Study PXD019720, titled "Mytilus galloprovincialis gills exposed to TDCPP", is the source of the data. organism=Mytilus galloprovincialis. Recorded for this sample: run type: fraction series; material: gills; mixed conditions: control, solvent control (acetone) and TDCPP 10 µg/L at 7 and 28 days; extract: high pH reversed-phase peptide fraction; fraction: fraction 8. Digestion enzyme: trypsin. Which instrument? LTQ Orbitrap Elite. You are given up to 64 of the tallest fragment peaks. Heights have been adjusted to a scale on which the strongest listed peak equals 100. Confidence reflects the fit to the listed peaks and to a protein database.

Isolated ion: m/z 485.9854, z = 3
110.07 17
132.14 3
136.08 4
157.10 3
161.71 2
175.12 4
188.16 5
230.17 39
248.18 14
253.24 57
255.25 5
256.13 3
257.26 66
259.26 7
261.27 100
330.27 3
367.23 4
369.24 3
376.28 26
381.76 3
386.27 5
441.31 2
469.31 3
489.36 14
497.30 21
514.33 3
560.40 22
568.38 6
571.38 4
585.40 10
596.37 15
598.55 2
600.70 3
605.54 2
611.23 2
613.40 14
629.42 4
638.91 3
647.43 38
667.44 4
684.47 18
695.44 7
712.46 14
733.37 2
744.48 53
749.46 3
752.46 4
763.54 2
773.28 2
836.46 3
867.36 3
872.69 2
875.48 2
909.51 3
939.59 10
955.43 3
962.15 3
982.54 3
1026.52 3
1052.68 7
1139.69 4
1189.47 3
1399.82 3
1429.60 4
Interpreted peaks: 376.28: y1 | 489.36: y2 | 560.40: y3 | 647.43: y4 | 744.48: y5 | 386.27: b1 | 514.33: b2 | 613.40: b3 | 712.46: b4 | 629.42: y4-H2O | 497.30: b2-NH3 | 596.37: b3-NH3 | 695.44: b4-NH3 | 585.40: a3 | 684.47: a4 | 256.13: PSA internal | 230.17: tag ion
Possible peptides:
1. (+229.16)-RQVVPSALK(+229.16): very high, 99%
Precursor error: +0.3 ppm
Source protein: Large ribosomal subunit protein uL13 (MGAL_10B071448, A0A8B6G7J5)
Taxon: Mytilus galloprovincialis
Order taken from the database: none